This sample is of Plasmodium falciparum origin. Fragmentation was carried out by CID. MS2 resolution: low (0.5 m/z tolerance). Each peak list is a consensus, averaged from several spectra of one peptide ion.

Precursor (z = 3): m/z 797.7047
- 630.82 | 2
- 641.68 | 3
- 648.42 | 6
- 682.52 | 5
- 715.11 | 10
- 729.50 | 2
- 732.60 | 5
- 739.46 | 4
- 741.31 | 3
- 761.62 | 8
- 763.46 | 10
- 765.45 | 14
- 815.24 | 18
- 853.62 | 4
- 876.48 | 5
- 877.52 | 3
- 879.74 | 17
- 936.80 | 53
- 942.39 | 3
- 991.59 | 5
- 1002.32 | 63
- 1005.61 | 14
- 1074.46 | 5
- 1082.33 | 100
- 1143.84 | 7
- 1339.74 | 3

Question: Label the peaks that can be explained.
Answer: 641.68 [y10^2+], 648.42 [y5], 715.11 [y11^2+], 761.62 [y6], 763.46 [b6], 815.24 [y13^2+], 876.48 [b7], 877.52 [b7 iso1], 879.74 [y14^2+], 936.80 [y15^2+], 1002.32 [y16^2+], 1005.61 [y8], 1082.33 [y17^2+]

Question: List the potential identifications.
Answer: DIC[Carbamidomethyl]MNELSFLYPFLDKDDR
Posterior probability: 99%
Alternative assignments: none close